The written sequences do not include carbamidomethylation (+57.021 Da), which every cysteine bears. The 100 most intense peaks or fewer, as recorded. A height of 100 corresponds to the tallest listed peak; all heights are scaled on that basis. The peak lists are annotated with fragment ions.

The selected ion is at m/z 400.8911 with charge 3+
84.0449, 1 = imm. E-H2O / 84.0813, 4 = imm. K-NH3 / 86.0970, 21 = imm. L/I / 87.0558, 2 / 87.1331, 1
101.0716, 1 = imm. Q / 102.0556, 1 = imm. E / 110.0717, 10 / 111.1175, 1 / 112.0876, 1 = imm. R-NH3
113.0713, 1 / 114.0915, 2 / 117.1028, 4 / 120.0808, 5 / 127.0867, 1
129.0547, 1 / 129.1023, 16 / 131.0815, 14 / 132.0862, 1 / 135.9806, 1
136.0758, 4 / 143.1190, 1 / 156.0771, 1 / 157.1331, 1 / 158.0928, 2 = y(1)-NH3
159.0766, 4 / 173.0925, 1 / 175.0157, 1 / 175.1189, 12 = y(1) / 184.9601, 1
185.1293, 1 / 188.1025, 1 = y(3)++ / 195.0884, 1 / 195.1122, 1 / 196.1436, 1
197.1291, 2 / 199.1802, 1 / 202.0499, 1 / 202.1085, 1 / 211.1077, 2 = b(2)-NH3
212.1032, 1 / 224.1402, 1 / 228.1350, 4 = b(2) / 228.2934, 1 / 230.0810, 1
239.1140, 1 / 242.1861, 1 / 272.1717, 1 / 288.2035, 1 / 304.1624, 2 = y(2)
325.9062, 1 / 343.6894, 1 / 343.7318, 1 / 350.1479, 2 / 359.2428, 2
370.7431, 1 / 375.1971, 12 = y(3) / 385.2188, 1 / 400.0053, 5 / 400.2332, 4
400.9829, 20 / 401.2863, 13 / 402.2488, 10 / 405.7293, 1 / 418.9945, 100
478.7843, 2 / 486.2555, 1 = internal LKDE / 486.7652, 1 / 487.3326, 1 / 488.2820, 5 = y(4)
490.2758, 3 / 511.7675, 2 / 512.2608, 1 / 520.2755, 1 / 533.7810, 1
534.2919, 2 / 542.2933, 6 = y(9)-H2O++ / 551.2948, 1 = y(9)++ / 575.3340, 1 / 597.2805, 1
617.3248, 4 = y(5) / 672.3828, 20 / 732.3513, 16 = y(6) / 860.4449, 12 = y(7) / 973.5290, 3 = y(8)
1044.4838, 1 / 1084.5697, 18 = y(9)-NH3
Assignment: VQLKDEIAER, confident
Modified residues: none | Formula: C51H89N15O18 | Theoretical neutral mass: 1199.6510 Da | Mass error: +0.4 ppm | Matched intensity: 31% | Backbone bonds with an ion: 9 of 9 | Precursor neutral mass: 1199.651 Da | Order taken from the database: none

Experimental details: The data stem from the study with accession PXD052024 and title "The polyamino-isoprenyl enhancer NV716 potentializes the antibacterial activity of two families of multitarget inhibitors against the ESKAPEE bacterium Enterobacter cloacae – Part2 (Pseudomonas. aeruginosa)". organism=Pseudomonas aeruginosa BWHPSA046. Lysate (1 mg/mL) incubated with CyC32yne 200 µM or DMSO overnight; click reaction with desthiobiotin-PEG3-azide; acetone precipitation; streptavidin enrichment; in-gel trypsin digestion; nanoLC-MS/MS on Q Exactive Plus (HCD). Sample details: strain: PAO1; material: total cell lysate; extract: streptavidin enrichment of desthiobiotin-clicked proteins. Digestion: trypsin. Analysis was carried out on Q Exactive Plus. The peak lists were processed by MaxQuant, which moves fragments of known charge to their 1+ m/z.